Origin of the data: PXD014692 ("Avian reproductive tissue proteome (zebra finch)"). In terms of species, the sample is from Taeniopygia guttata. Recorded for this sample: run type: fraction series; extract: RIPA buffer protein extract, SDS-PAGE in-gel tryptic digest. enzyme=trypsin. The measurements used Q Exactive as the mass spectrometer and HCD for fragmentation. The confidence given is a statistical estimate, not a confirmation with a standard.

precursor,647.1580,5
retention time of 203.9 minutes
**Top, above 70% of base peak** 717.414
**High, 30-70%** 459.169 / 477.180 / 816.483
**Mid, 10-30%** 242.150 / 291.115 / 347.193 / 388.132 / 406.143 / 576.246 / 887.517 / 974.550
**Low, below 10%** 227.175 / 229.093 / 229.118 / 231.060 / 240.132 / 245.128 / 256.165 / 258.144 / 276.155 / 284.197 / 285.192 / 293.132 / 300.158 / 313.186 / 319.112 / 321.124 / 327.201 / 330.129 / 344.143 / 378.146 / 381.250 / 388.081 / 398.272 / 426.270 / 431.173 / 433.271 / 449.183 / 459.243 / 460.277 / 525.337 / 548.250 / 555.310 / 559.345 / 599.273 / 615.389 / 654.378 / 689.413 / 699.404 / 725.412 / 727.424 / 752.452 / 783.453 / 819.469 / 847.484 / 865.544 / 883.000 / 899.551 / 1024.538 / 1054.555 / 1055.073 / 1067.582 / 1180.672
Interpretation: VAAALVEAANNVDDLAGALSK[+58.0055]LSDLHAQKLR [35%]
Measured neutral mass: 3230.754 Da
Matched peaks:
- 615.389: y5
- 752.452: y6 +H
- 865.544: y7 +L
- 433.271: y7++
- 1067.582: y9 +SD
- 1180.672: y10 +L
- 727.424: y12++ +SK[+58.0055]
- 819.469: y14++ +AL
- 1055.073: y19++
- 242.150: b3 +VAA
- 313.186: b4 +A
- 426.270: b5 +L
- 525.337: b6 +V
- 654.378: b7 +E
- 725.412: b8 +A
- 1024.538: b11 +ANN
- 285.192: a4
- 398.272: a5